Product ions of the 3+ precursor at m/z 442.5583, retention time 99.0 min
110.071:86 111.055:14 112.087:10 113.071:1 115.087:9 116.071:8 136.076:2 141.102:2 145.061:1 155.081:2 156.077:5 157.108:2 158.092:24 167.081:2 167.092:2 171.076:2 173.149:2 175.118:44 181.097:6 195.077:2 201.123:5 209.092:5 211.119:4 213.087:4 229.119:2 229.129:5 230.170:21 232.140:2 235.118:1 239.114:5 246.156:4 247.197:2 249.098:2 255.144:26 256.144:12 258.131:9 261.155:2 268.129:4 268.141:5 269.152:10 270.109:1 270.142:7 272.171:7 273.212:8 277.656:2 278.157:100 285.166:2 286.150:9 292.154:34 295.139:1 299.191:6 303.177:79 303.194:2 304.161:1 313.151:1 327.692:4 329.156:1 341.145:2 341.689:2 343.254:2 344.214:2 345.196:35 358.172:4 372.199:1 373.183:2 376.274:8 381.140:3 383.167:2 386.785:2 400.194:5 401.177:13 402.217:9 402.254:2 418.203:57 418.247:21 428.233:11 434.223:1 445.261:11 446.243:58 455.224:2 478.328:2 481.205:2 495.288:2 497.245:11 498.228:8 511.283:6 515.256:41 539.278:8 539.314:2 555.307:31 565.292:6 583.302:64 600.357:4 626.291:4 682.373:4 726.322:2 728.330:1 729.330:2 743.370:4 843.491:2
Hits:
  (tmt)-DTHVEPDGAR 99%
Modified residues: a TMT 6/10/11-plex tag on the N-terminus | Theoretical neutral mass: 1324.6574 Da | Mass error: -3.3 ppm | Bond coverage: 9 of 9 | Protein match: Serine aminopeptidase S33 domain-containing protein (CHLRE_09g390541v5, A0A2K3DE38) | Species: Chlamydomonas reinhardtii
Ions assigned: {"110.071": "imm. H", "303.177": "y3", "583.302": "b3", "446.243": "b2", "418.203": "y4", "175.118": "y1", "515.256": "y5", "345.196": "b1", "292.154": "b3++", "555.307": "a3", "158.092": "y1-NH3", "230.170": "intact tag", "418.247": "a2", "401.177": "y4-NH3", "497.245": "y5-H2O", "428.233": "b2-H2O", "112.087": "imm. R-NH3", "286.150": "y3-NH3", "258.131": "y5++", "498.228": "y5-NH3", "565.292": "b3-H2O", "400.194": "y4-H2O", "201.123": "internal VE-CO", "239.114": "internal TH", "229.129": "y2-NH3", "682.373": "b4", "246.156": "y2", "626.291": "y6-H2O", "213.087": "internal PD", "211.119": "internal TH-CO", "743.370": "y7", "229.119": "internal VE", "341.145": "internal PDGA", "341.689": "b4++", "157.108": "y1-H2O", "285.166": "y3-H2O", "270.109": "internal PDG"}

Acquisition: Sampled organism(s): Chlamydomonas reinhardtii. Conditions of this sample: method: TMT 6-plex, Q Exactive Plus. The proteins had been digested by trypsin. Fragment ions were generated by HCD.